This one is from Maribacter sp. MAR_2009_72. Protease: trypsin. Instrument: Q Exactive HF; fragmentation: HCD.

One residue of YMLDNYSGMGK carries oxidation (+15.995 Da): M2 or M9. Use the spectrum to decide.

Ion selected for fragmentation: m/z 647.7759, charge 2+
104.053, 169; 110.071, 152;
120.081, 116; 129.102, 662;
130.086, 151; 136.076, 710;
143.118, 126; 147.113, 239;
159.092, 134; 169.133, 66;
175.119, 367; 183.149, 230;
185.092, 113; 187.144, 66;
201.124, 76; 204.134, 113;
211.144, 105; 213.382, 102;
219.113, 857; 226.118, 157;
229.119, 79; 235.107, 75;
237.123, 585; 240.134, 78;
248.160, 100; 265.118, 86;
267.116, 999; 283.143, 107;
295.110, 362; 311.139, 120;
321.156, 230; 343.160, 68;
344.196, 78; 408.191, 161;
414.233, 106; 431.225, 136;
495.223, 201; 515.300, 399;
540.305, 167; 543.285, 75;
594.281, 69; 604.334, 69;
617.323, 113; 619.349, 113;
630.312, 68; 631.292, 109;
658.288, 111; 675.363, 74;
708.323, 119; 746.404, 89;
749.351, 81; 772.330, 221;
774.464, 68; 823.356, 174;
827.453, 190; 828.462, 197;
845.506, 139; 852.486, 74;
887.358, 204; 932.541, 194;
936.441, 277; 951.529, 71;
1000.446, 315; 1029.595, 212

The ions b2 at 295.110, y7 at 772.330 and y9 at 1000.446 fit M9 and not M2. Site = M9; peptide = YMLDNYSGM[+15.9949]GK.

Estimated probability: 0.99
Fragment assignments: immonium M (104.053), y1-H2O (129.102), y1-NH3 (130.086), immonium Y (136.076), y1 (147.113), y2 (204.134), a2 (267.116), b2 (295.110), int. LDN (343.160), b3 (408.191), y5-CH4SO (431.225), y5 (495.223), y6 (658.288), y7 (772.330), y8-CH4SO (823.356), b7 (887.358), y9-CH4SO (936.441), y9 (1000.446)